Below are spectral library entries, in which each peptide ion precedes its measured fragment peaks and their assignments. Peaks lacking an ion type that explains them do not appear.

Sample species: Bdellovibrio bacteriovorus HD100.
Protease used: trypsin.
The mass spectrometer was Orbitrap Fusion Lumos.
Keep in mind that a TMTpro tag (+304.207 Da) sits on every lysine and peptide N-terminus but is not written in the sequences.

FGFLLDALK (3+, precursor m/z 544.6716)
* (120.080,6%) Imm-F
* (199.180,2%) internal LL-CO
* (201.123,1%) internal LD-CO
* (227.175,2%) internal LL
* (229.118,8%) internal LD
* (282.705,2%) y2++
* (300.155,3%) internal LDA
* (305.213,4%) tag ion
* (342.201,6%) internal LLD
* (424.288,2%) a1
* (451.319,79%) y1
* (452.282,8%) b1
* (509.303,26%) b2
* (564.403,33%) y2
* (628.377,21%) a3
* (635.440,15%) y3
* (656.372,100%) b3
* (732.458,1%) y4-H2O
* (741.461,8%) a4
* (750.467,17%) y4
* (769.455,79%) b4
* (863.549,3%) y5
* (882.542,4%) b5
* (997.566,12%) b6
* (1068.598,4%) b7
ID confidence: 99%

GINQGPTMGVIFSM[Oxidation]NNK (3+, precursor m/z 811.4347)
* (228.134,10%) internal IN
* (238.118,14%) internal GPT-H2O
* (256.128,11%) internal GPT
* (305.215,26%) tag ion
* (362.235,13%) b1
* (451.320,85%) y1
* (475.321,24%) b2
* (565.361,44%) y2
* (589.359,45%) b3
* (679.404,60%) y3
* (717.418,70%) b4
* (757.418,11%) b5-NH3
* (762.439,13%) y4-CH4SO
* (774.440,100%) b5
* (826.441,18%) y4
* (849.471,39%) y5-CH4SO
* (913.474,40%) y5
* (972.541,25%) b7
* (996.543,32%) y6-CH4SO
* (1060.540,29%) y6
* (1109.629,14%) y7-CH4SO
* (1160.605,30%) b9
* (1173.620,16%) y7
* (1259.673,28%) b10
ID confidence: 99%

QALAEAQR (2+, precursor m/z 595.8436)
* (175.119,59%) y1
* (286.150,18%) y2-NH3
* (303.178,9%) y2
* (305.214,9%) tag ion
* (357.188,18%) y3-NH3
* (374.214,100%) y3
* (385.209,8%) internal ALAE
* (405.278,13%) a1
* (433.272,55%) b1
* (503.257,8%) y4
* (504.310,61%) b2
* (574.294,24%) y5
* (586.839,9%) precursor-H2O++
* (587.331,13%) precursor-NH3++
* (589.398,8%) a3
* (617.394,73%) b3
* (687.377,22%) y6
* (688.432,70%) b4
* (758.416,55%) y7
* (789.478,14%) a5
* (817.473,82%) b5
* (888.510,36%) b6
ID confidence: 99%

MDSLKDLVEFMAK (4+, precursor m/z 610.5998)
* (120.080,15%) Imm-F
* (229.117,5%) internal DL
* (305.214,6%) tag ion
* (436.253,3%) b1
* (451.319,35%) y1
* (522.356,58%) y2
* (548.335,13%) internal KD
* (551.281,8%) b2
* (592.353,15%) b5++
* (620.301,6%) b3-H2O
* (638.313,15%) b3
* (649.866,100%) b6++
* (653.396,19%) y3
* (661.418,5%) internal LKD
* (706.407,49%) b7++
* (748.452,2%) internal DSLK
* (751.396,2%) b4
* (755.941,21%) b8++
* (800.464,9%) y4
* (820.462,46%) b9++
* (893.996,5%) b10++
* (911.499,1%) y5-H2O
* (929.506,5%) y5
ID confidence: 99%

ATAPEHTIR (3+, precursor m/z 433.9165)
* (110.071,34%) Imm-H
* (175.119,29%) y1
* (227.103,6%) internal PE
* (239.114,7%) internal HT
* (254.653,14%) y4-H2O++
* (263.658,26%) y4++
* (288.203,8%) y2
* (305.214,20%) tag ion
* (319.175,9%) y5-H2O++
* (348.256,6%) a1
* (376.252,65%) b1
* (376.706,19%) y6++
* (389.251,46%) y3
* (449.304,10%) a2
* (459.289,33%) b2-H2O
* (477.299,100%) b2
* (508.300,8%) y4-H2O
* (509.286,6%) y4-NH3
* (520.342,18%) a3
* (526.309,57%) y4
* (530.325,13%) b3-H2O
* (548.336,81%) b3
* (637.344,14%) y5-H2O
* (655.352,37%) y5
* (746.437,5%) a5
* (752.406,45%) y6
* (774.432,10%) b5
* (823.441,7%) y7
* (924.496,9%) y8
ID confidence: 99%